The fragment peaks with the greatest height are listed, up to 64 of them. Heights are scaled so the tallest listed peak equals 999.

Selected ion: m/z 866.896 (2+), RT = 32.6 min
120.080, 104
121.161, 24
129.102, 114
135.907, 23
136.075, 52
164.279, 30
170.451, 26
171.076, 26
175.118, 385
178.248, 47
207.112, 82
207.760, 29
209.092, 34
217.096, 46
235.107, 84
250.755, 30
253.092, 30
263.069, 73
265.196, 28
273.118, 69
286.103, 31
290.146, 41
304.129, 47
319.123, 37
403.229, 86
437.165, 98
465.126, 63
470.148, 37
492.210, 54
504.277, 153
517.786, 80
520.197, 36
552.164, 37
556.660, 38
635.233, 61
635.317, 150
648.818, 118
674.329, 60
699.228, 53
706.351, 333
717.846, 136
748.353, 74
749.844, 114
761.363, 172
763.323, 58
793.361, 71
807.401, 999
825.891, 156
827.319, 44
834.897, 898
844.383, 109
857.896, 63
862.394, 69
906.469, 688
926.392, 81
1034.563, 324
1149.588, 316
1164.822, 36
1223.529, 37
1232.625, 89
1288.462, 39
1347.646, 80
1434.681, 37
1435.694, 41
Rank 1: FSSDM[Oxidation]DKVTAMTLDR
How sure: 99%
Runners-up: none found
Molecular formula: C71H117N19O27S2 | Monoisotopic mass: 1731.7808 Da | Share of listed intensity explained: 83% | Cleavages seen: 13 of 14 | Precursor neutral mass: 1731.777 Da | Stretches of unproven order: S3-D4
Labelled peaks: [(175.12, "y_1"), (290.15, "y_2"), (403.23, "y_3"), (504.28, "y_4"), (635.32, "y_5"), (706.35, "y_6"), (807.40, "y_7"), (906.47, "y_8"), (1034.56, "y_9"), (517.79, "y_9 2+"), (1149.59, "y_10"), (648.82, "y_11 2+"), (749.84, "y_13 2+"), (793.36, "y_14 2+"), (235.11, "b_2"), (437.17, "b_4"), (699.23, "b_6"), (827.32, "b_7"), (926.39, "b_8"), (273.12, "y_2-NH3"), (1232.63, "y_11-CH4SO"), (1347.65, "y_12-CH4SO"), (1434.68, "y_13-CH4SO"), (717.85, "y_13-CH4SO 2+"), (761.36, "y_14-CH4SO 2+"), (217.10, "b_2-H2O"), (304.13, "b_3-H2O"), (635.23, "b_6-CH4SO"), (763.32, "b_7-CH4SO"), (862.39, "b_8-CH4SO"), (207.11, "a_2"), (834.90, "parent-CH4SO 2+"), (857.90, "parent-H2O 2+"), (263.07, "internal DM[Oxidation]"), (465.13, "internal SDM[Oxidation]D"), (120.08, "imm F"), (1435.69, "y_13-CH4SO isotope")]

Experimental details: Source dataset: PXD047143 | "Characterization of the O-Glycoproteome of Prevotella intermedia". The origin of the sample is Prevotella intermedia ATCC 25611 = DSM 20706. Recorded for this sample: strain: ATCC 25611. Proteins were subjected to digestion with trypsin. Instrument = Orbitrap Fusion Lumos.